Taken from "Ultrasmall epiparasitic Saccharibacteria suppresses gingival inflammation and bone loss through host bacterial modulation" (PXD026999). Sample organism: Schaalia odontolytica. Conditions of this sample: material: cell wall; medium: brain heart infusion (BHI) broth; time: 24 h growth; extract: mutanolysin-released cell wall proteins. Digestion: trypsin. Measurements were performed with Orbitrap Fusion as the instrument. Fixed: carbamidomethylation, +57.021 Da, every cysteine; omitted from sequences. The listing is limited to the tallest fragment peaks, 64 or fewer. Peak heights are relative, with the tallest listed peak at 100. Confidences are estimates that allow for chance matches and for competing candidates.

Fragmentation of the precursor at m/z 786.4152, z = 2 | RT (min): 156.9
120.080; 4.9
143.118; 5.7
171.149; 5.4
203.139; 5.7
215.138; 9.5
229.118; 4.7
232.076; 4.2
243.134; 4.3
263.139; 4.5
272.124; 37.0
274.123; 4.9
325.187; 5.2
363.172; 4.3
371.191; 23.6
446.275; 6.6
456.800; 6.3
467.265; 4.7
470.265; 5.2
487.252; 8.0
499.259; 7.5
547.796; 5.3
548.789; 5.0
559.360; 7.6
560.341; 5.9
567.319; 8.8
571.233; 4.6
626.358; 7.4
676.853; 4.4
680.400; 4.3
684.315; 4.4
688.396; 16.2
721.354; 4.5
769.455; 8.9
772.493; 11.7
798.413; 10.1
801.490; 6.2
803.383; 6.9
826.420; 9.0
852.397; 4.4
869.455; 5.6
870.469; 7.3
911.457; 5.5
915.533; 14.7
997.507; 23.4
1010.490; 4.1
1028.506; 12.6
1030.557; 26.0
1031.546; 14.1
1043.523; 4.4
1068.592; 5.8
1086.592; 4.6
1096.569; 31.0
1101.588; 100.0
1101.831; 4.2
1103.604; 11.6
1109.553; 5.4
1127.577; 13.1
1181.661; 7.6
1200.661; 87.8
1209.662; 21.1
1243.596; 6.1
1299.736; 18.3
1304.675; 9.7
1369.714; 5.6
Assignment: IREQVGDAQVICAL
Assignment confidence: high, 99%
Mods: only the fixed ones | Chemical formula: C66H114N20O22S | Precursor mass error: +1.3 ppm | Bond coverage: 7 of 13 | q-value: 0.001 | Observed mass: 1570.816 Da | Specificity: one end was not made by the enzyme | Residues whose order the peaks leave open: I1-V5, G6-D7, A13-L14
Ions assigned: 203.139 y2; 363.172 y3; 499.259 b9^2+; 548.789 b10^2+; 626.358 b5; 721.354 y13-NH3^2+; 798.413 b7; 869.455 b8; 997.507 b9; 1028.506 y10-NH3; 1096.569 b10; 1181.661 a11; 1209.662 b11; 1369.714 b12